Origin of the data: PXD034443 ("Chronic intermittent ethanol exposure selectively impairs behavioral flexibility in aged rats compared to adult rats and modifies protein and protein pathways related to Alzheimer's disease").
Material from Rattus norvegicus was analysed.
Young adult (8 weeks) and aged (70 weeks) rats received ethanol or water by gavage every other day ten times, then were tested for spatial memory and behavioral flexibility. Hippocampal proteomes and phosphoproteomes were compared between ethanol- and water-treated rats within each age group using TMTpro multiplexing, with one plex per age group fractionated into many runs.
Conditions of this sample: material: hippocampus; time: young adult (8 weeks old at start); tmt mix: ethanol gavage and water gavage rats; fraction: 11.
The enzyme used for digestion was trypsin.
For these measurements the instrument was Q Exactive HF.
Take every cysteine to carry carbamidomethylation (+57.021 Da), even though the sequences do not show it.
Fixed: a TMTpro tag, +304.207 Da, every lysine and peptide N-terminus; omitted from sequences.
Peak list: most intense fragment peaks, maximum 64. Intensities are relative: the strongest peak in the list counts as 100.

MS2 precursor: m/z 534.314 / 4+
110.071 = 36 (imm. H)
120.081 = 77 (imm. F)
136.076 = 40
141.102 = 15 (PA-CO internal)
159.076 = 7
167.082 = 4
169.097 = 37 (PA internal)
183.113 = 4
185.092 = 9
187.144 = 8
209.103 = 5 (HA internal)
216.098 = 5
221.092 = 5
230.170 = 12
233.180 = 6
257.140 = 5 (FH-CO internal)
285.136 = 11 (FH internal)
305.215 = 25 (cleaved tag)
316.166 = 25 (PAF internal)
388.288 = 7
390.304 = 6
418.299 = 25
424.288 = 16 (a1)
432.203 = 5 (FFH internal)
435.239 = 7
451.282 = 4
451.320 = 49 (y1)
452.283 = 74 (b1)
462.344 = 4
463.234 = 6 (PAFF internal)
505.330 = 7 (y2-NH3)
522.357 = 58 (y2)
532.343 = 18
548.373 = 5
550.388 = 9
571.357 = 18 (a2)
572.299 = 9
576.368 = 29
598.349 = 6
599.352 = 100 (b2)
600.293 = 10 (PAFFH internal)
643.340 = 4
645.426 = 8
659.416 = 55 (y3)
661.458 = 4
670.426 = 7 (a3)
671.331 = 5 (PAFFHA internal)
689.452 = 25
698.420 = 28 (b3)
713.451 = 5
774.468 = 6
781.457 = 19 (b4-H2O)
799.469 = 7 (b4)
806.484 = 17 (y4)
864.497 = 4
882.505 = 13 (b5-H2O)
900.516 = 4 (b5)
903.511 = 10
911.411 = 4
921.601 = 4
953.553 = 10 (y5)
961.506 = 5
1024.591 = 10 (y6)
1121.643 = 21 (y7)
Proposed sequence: FFVTTLPAFFHAK
Assignment confidence: high
Modified residues: only the fixed ones
Source protein: Thioredoxin-related transmembrane protein 4 (Tmx4, G3V912)
Residues whose order the peaks leave open: none